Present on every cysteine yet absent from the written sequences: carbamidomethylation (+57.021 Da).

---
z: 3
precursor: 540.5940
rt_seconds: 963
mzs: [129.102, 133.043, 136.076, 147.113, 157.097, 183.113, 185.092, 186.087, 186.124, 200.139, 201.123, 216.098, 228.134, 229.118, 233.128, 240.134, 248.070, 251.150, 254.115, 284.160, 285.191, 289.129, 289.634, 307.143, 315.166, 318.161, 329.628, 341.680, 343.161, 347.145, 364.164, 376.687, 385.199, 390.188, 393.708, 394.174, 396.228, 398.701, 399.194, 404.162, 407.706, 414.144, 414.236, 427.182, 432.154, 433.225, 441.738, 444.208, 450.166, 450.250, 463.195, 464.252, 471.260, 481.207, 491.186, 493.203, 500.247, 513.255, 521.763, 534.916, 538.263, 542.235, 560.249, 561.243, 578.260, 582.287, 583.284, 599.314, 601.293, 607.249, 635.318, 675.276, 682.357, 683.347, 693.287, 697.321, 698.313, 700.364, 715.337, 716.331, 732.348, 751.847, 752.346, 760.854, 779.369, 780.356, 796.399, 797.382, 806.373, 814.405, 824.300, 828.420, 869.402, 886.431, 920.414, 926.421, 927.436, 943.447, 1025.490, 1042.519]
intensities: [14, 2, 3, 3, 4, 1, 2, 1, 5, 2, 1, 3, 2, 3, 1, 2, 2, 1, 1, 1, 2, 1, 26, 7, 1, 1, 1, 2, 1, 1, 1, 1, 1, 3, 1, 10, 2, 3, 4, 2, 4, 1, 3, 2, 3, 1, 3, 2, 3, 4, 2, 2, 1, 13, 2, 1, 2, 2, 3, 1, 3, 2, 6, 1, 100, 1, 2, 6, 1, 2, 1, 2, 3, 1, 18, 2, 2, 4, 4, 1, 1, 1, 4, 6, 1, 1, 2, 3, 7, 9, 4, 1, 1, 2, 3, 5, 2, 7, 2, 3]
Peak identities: 147.113 = y1, 307.143 = y2, 394.174 = y3, 481.207 = y4, 578.260 = y5, 289.634 = y5++, 693.287 = y6, 347.145 = y6++, 806.373 = y7, 920.414 = y8, 732.348 = y13++, 760.854 = y14++, 157.097 = b2, 285.191 = b3, 414.236 = b4, 471.260 = b5, 599.314 = b6, 700.364 = b7, 814.405 = b8, 407.706 = b8++, 464.252 = b9++, 1042.519 = b10, 521.763 = b10++, 463.195 = y4-H2O, 560.249 = y5-H2O, 675.276 = y6-H2O, 751.847 = y14-H2O++, 752.346 = y14-NH3++, 396.228 = b4-H2O, 582.287 = b6-NH3, 682.357 = b7-H2O, 341.680 = b7-H2O++, 796.399 = b8-H2O, 797.382 = b8-NH3, 398.701 = b8-H2O++, 399.194 = b8-NH3++, 1025.490 = b10-NH3, 129.102 = a2, 534.916 = parent-NH3+++, 185.092 = int PS, 186.087 = int GQ, 186.124 = int GK, 200.139 = int NL-CO, 201.123 = int LD-CO, 216.098 = int TN, 228.134 = int NL, 229.118 = int LD, 248.070 = int SC, 315.166 = int GKE, 343.161 = int NLD, 432.154 = int PSSC, 444.208 = int TNLD, 133.043 = imm. C(cam)
What it could be: {"VGKEGQTNLDPSSCK": "confident, 99%"}
Mods: only the fixed ones; Molecular formula: C65H110N20O26S; Calculated mass: 1618.7621 Da

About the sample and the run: Experimental condition: run type: standard. Fragment ions were generated by HCD. Source: synthetic peptides.